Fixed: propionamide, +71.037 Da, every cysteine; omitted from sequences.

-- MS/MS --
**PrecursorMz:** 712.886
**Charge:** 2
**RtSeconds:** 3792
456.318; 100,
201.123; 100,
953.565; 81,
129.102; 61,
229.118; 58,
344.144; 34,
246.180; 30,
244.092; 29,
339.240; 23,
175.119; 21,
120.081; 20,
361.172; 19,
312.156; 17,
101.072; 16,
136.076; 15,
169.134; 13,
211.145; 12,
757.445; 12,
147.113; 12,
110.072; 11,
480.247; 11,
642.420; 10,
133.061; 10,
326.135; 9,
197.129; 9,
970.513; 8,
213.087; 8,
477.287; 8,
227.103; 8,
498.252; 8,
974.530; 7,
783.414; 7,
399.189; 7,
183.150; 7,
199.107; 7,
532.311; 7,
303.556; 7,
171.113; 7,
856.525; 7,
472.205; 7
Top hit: DLDQPVDSVPLKV 0.99
Elemental formula: C63H105N15O22; Monoisotopic mass: 1423.7559 Da; Matched intensity: 71%; Bonds covered: 7 of 12; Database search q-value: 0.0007; Protein: Cadherin-16 (CDH16, Q5E9G7); Precursor neutral mass: 1423.757 Da; Termini: one end was not made by the enzyme; Order not fixed by the main ion series: D1-L2, P5-V6, S8-V9, P10-L11, K12-V13
Annotation:
101.072  imm. Q
169.134  int. PV-CO
183.150  int. PL-CO
197.129  int. PV
201.123  a2+
211.145  int. PL
229.118  b2+
244.092  int. DQ
246.180  y2+
312.156  int. PVD
326.135  b3-H2O+
339.240  int. PLK
344.144  b3+
399.189  int. PVDS
456.318  y4+
472.205  b4+
477.287  y9++
498.252  int. PVDSV
532.311  y10-H2O++
642.420  y6+
757.445  y7+
953.565  y9+

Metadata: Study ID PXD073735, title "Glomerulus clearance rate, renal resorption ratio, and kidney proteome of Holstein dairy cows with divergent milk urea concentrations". Material from Bos taurus was analysed. Experimental condition: strain: German Holstein; material: kidney cortex and medulla; medium: total mixed ration, 15% crude protein. Protein digestion was performed with trypsin. Mass spectrometer used: Q Exactive HF.